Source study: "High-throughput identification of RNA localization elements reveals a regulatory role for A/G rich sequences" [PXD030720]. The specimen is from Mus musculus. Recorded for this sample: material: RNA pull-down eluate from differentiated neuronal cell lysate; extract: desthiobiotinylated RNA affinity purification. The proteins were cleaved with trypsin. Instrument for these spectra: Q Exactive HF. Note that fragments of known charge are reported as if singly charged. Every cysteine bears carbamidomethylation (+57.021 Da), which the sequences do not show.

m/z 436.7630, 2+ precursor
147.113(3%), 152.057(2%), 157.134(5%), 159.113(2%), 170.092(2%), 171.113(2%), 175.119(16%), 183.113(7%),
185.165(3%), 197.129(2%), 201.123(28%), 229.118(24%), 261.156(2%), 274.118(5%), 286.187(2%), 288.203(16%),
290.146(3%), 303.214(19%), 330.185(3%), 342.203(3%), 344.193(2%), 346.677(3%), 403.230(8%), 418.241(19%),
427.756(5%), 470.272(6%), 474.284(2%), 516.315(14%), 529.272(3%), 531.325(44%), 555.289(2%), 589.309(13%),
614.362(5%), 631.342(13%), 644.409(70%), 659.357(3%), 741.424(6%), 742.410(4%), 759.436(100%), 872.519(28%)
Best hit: IDLLDRK (confident)
PTMs: none | Theoretical neutral mass: 871.5127 Da | Precursor mass error: -1.5 ppm | Bonds covered: 6 of 6 | From protein: Tyrosine--tRNA ligase, cytoplasmic (Yars1, Q91WQ3) | Residues: 232-238 | Neutral mass: 871.511 Da
Marked peaks: 759.44 (y6) | 644.41 (y5) | 531.33 (y4) | 872.52 (parent) | 201.12 (a2) | 229.12 (b2) | 418.24 (y3) | 303.21 (y2) | 741.42 (y6-H2O) | 427.76 (parent-H2O++) | 742.41 (y6-NH3) | 342.20 (b3) | 147.11 (y1) | 286.19 (y2-NH3)